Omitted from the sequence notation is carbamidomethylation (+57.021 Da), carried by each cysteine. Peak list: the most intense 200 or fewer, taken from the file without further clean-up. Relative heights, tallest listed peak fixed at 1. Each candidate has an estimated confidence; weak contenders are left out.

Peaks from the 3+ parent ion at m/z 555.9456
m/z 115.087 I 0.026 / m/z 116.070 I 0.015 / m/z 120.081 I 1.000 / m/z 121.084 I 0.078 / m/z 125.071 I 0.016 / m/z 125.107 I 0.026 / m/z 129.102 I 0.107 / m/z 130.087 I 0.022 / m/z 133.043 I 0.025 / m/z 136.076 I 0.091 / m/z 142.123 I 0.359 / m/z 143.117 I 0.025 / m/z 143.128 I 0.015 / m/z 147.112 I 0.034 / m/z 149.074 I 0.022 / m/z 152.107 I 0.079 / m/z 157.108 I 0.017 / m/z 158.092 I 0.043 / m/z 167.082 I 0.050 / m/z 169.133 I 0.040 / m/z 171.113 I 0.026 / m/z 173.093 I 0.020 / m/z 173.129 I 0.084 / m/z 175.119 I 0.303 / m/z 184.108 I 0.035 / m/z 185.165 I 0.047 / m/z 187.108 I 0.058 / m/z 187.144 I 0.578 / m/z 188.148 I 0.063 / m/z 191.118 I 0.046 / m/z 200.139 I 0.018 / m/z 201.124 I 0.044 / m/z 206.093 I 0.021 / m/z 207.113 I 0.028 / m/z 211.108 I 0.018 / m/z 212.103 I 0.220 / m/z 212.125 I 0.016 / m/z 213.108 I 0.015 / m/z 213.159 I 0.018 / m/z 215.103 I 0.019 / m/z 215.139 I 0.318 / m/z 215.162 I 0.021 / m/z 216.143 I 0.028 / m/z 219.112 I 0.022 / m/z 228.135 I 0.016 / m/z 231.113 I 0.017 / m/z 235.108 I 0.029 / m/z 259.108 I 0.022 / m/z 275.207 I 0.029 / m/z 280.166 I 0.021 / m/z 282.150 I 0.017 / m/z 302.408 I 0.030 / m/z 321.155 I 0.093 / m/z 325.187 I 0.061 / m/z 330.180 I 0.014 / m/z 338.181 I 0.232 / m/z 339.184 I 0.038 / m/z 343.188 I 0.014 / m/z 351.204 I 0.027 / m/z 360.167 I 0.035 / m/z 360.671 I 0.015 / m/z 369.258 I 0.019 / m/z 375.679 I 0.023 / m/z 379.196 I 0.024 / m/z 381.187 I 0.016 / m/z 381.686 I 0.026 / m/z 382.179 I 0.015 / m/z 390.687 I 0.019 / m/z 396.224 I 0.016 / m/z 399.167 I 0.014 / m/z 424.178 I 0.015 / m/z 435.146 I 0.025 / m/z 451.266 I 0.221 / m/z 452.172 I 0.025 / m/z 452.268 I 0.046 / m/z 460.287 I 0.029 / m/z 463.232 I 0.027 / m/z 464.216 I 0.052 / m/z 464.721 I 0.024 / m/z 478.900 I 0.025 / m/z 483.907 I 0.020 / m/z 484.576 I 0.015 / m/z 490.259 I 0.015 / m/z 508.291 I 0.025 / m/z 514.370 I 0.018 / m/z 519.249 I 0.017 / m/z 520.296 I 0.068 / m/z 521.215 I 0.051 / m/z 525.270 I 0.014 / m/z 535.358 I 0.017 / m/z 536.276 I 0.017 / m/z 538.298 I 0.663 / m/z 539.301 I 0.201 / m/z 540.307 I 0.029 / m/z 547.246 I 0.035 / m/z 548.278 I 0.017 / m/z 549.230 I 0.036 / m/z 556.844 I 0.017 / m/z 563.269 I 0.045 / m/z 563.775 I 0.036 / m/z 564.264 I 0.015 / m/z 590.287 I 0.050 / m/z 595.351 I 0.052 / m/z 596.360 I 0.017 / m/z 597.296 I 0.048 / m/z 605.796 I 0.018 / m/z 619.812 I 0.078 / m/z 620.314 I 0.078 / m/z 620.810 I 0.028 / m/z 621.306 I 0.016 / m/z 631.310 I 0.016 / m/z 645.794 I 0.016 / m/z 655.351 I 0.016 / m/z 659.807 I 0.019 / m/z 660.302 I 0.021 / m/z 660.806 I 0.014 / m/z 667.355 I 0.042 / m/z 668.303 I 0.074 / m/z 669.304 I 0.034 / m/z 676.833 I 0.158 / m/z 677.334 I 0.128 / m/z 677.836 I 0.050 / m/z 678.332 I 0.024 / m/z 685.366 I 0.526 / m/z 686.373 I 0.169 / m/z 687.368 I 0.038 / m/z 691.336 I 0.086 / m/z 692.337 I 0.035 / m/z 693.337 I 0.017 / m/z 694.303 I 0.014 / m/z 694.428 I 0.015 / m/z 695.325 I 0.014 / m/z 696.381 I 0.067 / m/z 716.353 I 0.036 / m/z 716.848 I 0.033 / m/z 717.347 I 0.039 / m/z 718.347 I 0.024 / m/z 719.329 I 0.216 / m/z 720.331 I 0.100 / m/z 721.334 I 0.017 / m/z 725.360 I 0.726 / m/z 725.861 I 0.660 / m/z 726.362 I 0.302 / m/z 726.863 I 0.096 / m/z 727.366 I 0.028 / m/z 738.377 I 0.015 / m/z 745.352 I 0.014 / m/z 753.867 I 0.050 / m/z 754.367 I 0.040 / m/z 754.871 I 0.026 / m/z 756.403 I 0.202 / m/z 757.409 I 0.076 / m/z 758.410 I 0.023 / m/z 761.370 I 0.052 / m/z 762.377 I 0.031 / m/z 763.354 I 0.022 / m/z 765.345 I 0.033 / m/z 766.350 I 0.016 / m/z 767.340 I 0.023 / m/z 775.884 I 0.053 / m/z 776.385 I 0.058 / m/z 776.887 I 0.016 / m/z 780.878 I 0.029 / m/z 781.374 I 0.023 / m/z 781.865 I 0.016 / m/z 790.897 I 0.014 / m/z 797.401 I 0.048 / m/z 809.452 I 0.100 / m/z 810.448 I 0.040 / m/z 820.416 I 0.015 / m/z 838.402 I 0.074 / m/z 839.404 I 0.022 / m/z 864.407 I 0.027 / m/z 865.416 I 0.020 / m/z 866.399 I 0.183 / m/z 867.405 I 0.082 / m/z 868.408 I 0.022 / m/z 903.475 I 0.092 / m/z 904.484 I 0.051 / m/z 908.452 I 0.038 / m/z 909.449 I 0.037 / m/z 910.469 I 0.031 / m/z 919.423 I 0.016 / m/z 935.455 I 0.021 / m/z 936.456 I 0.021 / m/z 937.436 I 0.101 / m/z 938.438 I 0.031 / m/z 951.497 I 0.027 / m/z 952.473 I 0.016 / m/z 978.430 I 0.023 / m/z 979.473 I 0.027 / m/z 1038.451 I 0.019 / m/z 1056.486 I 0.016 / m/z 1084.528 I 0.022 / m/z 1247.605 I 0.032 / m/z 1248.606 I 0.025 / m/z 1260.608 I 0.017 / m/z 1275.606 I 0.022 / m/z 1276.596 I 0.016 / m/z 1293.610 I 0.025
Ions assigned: [(120.081, "Imm-F"), (121.084, "Imm-F 13C"), (136.076, "Imm-Y"), (157.108, "y(1)-H2O"), (158.092, "y(1)-NH3"), (173.129, "internal-SL-CO"), (175.119, "y(1)"), (184.108, "internal-PN-CO"), (187.144, "a(2)"), (188.148, "a(2) 13C"), (191.118, "internal-FA-CO"), (200.139, "internal-NL-CO"), (201.124, "internal-SL"), (207.113, "internal-FS-CO"), (212.103, "internal-PN"), (213.108, "internal-PN 13C"), (215.139, "b(2)"), (216.143, "b(2) 13C"), (219.112, "internal-FA"), (228.135, "internal-NL"), (235.108, "internal-FS"), (321.155, "y(2)-NH3"), (325.187, "internal-PNL"), (338.181, "y(2)"), (339.184, "y(2) 13C"), (343.188, "y(5)++"), (396.224, "internal-PNLA"), (451.266, "y(3)"), (452.172, "internal-NLAE(al)"), (452.268, "y(3) 13C"), (538.298, "y(4)"), (539.301, "y(4) 13C"), (540.307, "y(4) 13C2"), (564.264, "y(9)++"), (667.355, "y(5)-H2O"), (685.366, "y(5)"), (686.373, "y(5) 13C"), (717.347, "y(12)-H2O++"), (745.352, "b(7)-H2O"), (756.403, "y(6)"), (757.409, "y(6) 13C"), (758.410, "y(6) 13C2"), (763.354, "b(7)"), (903.475, "y(7)"), (904.484, "y(7) 13C")]
Suggested sequence: ITPNLAEFAFSLYR with an aluminium ion in place of three protons (+23.958 Da) (unlocalised), 90%
Observed mass: 1664.815 Da

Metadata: Taxonomy: Homo sapiens. Recorded for this sample: material: wound fluid; clinical group: fingertip amputation wound; treatment: silicone finger cap. The digesting enzyme was trypsin. Instrument | Q Exactive HF.